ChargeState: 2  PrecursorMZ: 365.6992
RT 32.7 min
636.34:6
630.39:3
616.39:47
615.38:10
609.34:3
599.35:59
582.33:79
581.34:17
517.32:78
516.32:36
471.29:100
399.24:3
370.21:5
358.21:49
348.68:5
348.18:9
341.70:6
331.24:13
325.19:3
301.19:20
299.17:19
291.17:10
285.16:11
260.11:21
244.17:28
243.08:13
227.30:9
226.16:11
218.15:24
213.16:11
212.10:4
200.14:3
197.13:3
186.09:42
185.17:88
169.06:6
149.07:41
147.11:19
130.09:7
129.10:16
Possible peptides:
1. MQLGGPK (prob. 0.99)
Mods: none
Cleavages seen: 6 of 6
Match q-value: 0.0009
Observed mass: 729.384 Da
Specificity: one end was not made by the enzyme
Peak annotations: y1-H2O 129.10, y1-NH3 130.09, y1 147.11, int. GGP 212.10, y2-H2O 226.16, b2-NH3 243.08, y2 244.17, b2 260.11, int. QLG 299.17, y3 301.19, int. LGGP 325.19, y4 358.21, y5 471.29, y6-NH3 582.33, y6 599.35

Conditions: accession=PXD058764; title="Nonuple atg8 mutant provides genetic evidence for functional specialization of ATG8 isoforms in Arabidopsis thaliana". The sample comes from Arabidopsis thaliana. Sample conditions: strain: Col-0; material: seedlings, 7-day-old; extract: streptavidin pull-down of biotinylated proteins, on-bead trypsin digest. Enzyme used for proteolysis: trypsin. Fragment spectra were generated by HCD and measured on Orbitrap Exploris 480.